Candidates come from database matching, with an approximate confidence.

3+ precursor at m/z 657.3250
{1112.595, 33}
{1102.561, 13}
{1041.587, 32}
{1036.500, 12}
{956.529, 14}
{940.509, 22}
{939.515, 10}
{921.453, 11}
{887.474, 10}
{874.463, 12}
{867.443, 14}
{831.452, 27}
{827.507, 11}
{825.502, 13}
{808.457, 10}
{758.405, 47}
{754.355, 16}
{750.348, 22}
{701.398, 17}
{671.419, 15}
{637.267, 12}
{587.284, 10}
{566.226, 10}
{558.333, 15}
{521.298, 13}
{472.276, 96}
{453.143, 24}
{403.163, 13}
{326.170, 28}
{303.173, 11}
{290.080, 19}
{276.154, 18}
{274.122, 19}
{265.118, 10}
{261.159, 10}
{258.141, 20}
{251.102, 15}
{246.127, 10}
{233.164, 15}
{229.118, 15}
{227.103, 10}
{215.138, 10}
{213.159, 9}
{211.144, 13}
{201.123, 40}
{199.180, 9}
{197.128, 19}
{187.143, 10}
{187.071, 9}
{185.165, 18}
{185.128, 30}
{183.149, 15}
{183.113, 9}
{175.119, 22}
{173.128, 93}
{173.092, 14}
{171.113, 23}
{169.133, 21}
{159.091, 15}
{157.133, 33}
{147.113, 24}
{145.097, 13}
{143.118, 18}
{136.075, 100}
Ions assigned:
147.113: y1
276.154: y2
472.276: y4
758.405: y7
1036.500: y9
185.128: b2
587.284: b5
750.348: b6
258.141: y2-H2O
157.133: a2
326.170: int. PVE
403.163: int. LC(+57.02)E
453.143: int. C(+57.02)EY
566.226: int. LC(+57.02)EY
136.075: Imm-Y
Putative peptide: ALLC(+57.02)EYIADYTGQPVEK (99%)
Modifications: carbamidomethylation on C4
Molecular formula: C88H136N20O29S
Precursor error: +1.5 ppm
Explained intensity: 37%
From protein: ATP-dependent Clp protease proteolytic subunit (PANT1444_LOCUS13481, A0A7S0EWF6)
Location: 208-224
Precursor neutral mass: 1968.953 Da

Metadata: Species: Phaeocystis antarctica. Proteins were proteolysed with trypsin. Instrument = Q Exactive.